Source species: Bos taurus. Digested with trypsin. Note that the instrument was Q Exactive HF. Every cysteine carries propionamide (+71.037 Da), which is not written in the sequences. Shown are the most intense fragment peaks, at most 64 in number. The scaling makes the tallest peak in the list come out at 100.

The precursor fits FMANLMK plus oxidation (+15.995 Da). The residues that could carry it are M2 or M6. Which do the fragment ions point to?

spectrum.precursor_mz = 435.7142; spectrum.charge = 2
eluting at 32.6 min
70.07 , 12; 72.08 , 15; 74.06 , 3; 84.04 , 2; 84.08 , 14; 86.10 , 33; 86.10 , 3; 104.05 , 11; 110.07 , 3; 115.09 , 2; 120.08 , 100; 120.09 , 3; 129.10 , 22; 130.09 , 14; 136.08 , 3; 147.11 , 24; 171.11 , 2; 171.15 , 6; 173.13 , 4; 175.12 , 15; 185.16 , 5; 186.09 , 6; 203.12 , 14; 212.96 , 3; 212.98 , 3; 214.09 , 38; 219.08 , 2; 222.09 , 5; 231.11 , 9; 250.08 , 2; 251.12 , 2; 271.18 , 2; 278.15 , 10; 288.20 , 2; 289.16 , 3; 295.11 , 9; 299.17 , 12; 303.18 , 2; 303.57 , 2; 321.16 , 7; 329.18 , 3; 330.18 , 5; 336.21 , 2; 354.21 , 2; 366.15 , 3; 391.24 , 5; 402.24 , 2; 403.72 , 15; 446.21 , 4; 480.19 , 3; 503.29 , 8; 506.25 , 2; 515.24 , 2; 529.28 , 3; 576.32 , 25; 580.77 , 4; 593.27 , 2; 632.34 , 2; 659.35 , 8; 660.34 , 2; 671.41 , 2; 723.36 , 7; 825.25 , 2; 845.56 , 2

The modified site is M2, giving FM(ox)ANLMK. Judged by y2+ at 278.15, b2+ at 295.11 and y5+ at 576.32, the fit is to M2 and not to M6.

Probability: 99%
Marked peaks:
- 84.08: imm K-NH3
- 86.10: imm L/I
- 104.05: imm M
- 120.08: imm F
- 129.10: y1-H2O+
- 130.09: y1-NH3+
- 147.11: y1+
- 186.09: AN internal
- 219.08: M(ox)A internal
- 231.11: b2-CH4SO+
- 278.15: y2+
- 295.11: b2+
- 299.17: ANL internal
- 366.15: b3+
- 391.24: y3+
- 403.72: parent-CH4SO++
- 446.21: M(ox)ANL internal
- 480.19: b4+
- 529.28: b5-CH4SO+
- 576.32: y5+
- 593.27: b5+
- 659.35: y6-CH4SO+
- 723.36: y6+